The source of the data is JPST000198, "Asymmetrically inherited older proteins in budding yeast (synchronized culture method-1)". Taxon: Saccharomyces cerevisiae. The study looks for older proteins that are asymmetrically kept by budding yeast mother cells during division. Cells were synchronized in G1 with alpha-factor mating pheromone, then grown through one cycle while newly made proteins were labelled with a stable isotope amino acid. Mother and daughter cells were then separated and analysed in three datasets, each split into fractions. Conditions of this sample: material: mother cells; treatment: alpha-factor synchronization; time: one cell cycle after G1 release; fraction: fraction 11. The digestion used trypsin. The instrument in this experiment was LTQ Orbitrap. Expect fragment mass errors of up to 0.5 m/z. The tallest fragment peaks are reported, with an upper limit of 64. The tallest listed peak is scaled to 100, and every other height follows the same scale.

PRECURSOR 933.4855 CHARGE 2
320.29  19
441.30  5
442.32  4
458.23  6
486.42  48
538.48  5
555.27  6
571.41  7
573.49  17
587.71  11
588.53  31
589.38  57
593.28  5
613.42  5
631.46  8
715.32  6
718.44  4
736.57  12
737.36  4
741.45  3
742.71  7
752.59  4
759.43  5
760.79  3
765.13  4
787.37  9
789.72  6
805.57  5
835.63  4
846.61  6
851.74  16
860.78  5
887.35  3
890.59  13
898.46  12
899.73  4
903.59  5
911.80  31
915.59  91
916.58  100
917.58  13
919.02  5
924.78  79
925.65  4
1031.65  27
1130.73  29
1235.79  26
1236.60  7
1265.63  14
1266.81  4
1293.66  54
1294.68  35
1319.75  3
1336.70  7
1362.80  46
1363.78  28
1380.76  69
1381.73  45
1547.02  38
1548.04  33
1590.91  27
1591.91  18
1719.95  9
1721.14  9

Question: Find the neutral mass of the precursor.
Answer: The expression (m/z − 1.00728) × 2 evaluates to 1864.956 Da.

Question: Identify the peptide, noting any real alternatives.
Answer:
- YRPLTPSSEVYSPIEK, 99%

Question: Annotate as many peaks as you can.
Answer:
* 486.42 = y4
* 573.49 = y5
* 736.57 = y6
* 835.63 = y7
* 1235.79 = y11
* 1336.70 = y12
* 1547.02 = y14
* 320.29 = b2
* 631.46 = b5
* 1031.65 = b9
* 1130.73 = b10
* 1293.66 = b11
* 1380.76 = b12
* 1590.91 = b14
* 1719.95 = b15
* 718.44 = y6-H2O
* 1319.75 = y12-NH3
* 765.13 = y14-H2O++
* 613.42 = b5-H2O
* 1362.80 = b12-H2O
* 924.78 = precursor-H2O++
* 1236.60 = y11 iso1
* 1294.68 = b11 iso1
* 1381.73 = b12 iso1
* 1548.04 = y14 iso1
* 1591.91 = b14 iso1
* 1721.14 = b15 iso1

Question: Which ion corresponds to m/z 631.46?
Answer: The peak at m/z 631.46 is b5: the first 5 residues (YRPLT), charge 1+.

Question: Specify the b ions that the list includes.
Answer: b2, b5, b9, b10, b11, b12, b14 and b15.